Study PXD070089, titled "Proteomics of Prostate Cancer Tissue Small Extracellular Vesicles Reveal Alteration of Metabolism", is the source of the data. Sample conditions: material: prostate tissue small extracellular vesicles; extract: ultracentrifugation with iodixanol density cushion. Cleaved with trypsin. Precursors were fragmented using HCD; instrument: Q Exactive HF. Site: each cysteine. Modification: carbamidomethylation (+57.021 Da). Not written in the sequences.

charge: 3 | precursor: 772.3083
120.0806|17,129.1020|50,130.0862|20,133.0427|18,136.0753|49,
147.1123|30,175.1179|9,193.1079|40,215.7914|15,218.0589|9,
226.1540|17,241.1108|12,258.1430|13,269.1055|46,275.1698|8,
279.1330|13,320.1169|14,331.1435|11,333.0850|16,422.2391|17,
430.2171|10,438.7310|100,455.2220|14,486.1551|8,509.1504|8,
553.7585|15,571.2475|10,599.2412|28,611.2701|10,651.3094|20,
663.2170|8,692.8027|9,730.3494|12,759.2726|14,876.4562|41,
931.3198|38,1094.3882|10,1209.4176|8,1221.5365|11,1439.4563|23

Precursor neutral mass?
Mass (neutral) 2313.903 Da, computed as (m/z − 1.00728) × 3.

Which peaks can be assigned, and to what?
147.1123: y1 +K
275.1698: y2 +Q
422.2391: y3 +F
651.3094: y5 +ND
876.4562: y7 +PK
438.7310: y7++
553.7585: y9++ +DD
1221.5365: y10 +N[+0.9840]
611.2701: y10++
692.8027: y11++ +Y
269.1055: b2 +HM
486.1551: b4 +CG
599.2412: b5 +L
759.2726: b6 +C
931.3198: b8 +GD
1094.3882: b9 +Y
1209.4176: b10 +N[+0.9840]
1439.4563: b12 +DD
129.1020: y1-H2O
130.0862: y1-NH3
258.1430: y2-NH3
430.2171: y7-NH3++
241.1108: a2
571.2475: a5
218.0589: CG internal
226.1540: PK internal
331.1435: CGL internal
333.0850: CGD internal
455.2220: DPKN internal
509.1504: DYN[+0.9840]D internal
730.3494: PKNDFQ internal
120.0806: F immonium
133.0427: C(cam) immonium
136.0753: Y immonium

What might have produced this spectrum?
HMCGLCGDYN[+0.9840]DDPKNDFQK, confident, 99%

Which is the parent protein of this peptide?
Mucin-2 (Fcgbpl1, E9PVG8), residues 967 to 985.

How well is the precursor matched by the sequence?
Using the theoretical m/z of 772.3102, one obtains an error of -2.5 ppm.

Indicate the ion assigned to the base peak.
m/z 438.7310, ion y7++, the last 7 residues (PKNDFQK), charge 2+.